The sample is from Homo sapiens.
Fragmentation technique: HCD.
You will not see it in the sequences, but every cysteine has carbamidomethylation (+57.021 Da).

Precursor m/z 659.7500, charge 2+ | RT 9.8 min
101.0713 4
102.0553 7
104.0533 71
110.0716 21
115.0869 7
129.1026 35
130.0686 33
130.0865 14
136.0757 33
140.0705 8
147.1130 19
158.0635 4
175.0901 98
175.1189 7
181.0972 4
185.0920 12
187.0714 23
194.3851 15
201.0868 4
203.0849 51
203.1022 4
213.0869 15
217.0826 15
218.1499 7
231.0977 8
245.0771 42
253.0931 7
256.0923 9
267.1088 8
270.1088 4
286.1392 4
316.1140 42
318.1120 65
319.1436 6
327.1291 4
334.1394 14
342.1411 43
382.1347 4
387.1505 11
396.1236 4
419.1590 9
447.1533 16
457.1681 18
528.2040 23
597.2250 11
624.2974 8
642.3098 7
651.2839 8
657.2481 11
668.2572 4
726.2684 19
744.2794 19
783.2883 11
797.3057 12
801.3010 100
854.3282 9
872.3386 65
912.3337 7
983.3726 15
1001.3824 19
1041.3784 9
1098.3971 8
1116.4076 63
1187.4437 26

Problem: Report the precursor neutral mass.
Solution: In daltons, 1317.485, from (m/z − 1.00728) × 2.

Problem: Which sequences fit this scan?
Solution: MADEAGSEADHEG - 99%

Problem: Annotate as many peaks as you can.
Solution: 342.1411: y3 | 457.1681: y4 | 528.2040: y5 | 657.2481: y6 | 744.2794: y7 | 801.3010: y8 | 872.3386: y9 | 1001.3824: y10 | 1116.4076: y11 | 1187.4437: y12 | 203.0849: b2 | 318.1120: b3 | 447.1533: b4 | 187.0714: y2-H2O | 726.2684: y7-H2O | 783.2883: y8-H2O | 854.3282: y9-H2O | 983.3726: y10-H2O | 1098.3971: y11-H2O | 175.0901: a2 | 419.1590: a4 | 201.0868: internal EA | 217.0826: internal SE | 245.0771: internal DE | 253.0931: internal DH | 267.1088: internal HE | 316.1140: internal ADE | 382.1347: internal DHE | 387.1505: internal ADEA | 102.0553: imm. E | 104.0533: imm. M | 110.0716: imm. H

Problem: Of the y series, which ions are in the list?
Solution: y3, y4, y5, y6, y7, y8, y9, y10, y11 and y12.